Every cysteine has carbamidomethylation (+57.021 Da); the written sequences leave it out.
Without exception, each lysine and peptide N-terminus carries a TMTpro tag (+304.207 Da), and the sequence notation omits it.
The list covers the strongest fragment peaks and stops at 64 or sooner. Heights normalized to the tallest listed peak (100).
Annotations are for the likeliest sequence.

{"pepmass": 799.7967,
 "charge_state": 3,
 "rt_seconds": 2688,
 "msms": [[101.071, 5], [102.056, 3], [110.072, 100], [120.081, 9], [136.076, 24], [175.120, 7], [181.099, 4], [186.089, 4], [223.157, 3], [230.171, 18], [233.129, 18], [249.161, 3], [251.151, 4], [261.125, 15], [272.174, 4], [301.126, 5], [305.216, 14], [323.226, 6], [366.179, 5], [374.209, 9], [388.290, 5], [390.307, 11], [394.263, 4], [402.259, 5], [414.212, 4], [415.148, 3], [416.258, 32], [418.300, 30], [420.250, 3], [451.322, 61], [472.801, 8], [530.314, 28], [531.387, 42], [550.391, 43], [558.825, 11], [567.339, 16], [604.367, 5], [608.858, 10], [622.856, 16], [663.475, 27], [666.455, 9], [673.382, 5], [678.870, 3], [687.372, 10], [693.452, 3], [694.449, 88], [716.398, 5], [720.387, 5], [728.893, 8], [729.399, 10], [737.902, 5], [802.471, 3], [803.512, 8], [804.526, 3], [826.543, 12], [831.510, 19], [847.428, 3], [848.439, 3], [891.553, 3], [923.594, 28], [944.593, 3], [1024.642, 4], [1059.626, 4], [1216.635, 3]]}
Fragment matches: {"y1": 451.32, "y2": 550.39, "y3": 663.48, "y4": 826.54, "y5": 923.59, "y6": 1024.64, "b1": 418.30, "b2": 531.39, "b3": 694.45, "b4": 831.51, "b4^2": 416.26, "b5": 944.59, "b5^2": 472.80, "b6": 1059.63, "b6^2": 530.31, "b7^2": 558.83, "b8^2": 622.86, "b9^2": 687.37, "b10^2": 737.90, "b9-17^2": 678.87, "b10-18^2": 728.89, "a1": 390.31, "a3": 666.46, "a4": 803.51, "int(GQ)": 186.09, "int(HL-28)": 223.16, "int(PY-28)": 233.13, "int(HL)": 251.15, "int(PY)": 261.13, "int(HLD)": 366.18, "int(PYL)": 374.21, "int(IYH)": 414.21, "immonium Q": 101.07, "immonium E": 102.06, "immonium H": 110.07, "immonium Y": 136.08, "whole tag": 305.22, "b10-18^2 iso1": 729.40}
Candidate sequences:
1. IIYHLDGQETPYLVK, probability 99%
Error: +3.4 ppm; Share of listed intensity explained: 84%; Cleavages seen: 14 of 14; Organism: Mus musculus; Measured neutral mass: 2396.368 Da; Stretches of unproven order: none

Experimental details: The analysed material came from Mus musculus. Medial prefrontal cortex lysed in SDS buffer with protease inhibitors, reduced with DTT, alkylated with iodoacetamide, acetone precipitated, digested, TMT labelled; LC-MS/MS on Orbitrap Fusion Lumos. The peptides come from proteins digested with trypsin. The data come from Orbitrap Fusion Lumos.